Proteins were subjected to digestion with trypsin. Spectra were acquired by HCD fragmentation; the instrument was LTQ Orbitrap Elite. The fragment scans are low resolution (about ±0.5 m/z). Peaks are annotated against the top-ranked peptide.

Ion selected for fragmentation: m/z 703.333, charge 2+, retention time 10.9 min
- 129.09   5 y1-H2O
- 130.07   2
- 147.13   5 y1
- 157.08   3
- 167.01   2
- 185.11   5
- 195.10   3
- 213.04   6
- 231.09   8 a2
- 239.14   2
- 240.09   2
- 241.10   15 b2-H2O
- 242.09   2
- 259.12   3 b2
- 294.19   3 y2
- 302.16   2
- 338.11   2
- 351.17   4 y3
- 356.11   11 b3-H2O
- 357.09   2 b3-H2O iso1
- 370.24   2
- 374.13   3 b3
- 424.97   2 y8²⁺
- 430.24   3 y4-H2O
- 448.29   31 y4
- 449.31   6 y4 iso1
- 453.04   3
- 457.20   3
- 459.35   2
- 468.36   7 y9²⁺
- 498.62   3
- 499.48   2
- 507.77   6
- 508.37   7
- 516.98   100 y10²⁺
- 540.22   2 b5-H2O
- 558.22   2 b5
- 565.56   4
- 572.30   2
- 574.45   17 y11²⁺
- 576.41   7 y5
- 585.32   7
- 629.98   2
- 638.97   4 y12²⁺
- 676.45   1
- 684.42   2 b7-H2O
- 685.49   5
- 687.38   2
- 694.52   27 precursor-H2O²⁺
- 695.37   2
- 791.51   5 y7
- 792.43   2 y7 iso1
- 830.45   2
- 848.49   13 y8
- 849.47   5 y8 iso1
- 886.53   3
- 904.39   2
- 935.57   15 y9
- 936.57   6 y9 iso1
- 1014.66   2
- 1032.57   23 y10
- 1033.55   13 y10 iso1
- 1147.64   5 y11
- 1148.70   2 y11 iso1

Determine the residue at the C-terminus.
K, lysine.

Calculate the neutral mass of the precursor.
The value is 1404.651 Da, the product of (m/z − 1.00728) and 2.

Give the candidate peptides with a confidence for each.
EEDPSGSQKPGFK
Assignment confidence: 99%

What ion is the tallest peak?
m/z 516.98, ion y10²⁺, the last 10 residues (PSGSQKPGFK), charge 2+.

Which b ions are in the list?
b2, b3 and b5.

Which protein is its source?
Minor structural GP20 protein (Ccel_3292, B8I125, Ruminiclostridium cellulolyticum), residues 154 to 166 (shared; other genes: 1).

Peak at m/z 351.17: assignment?
The peak at m/z 351.17 is y3: the last 3 residues (GFK), charge 1+.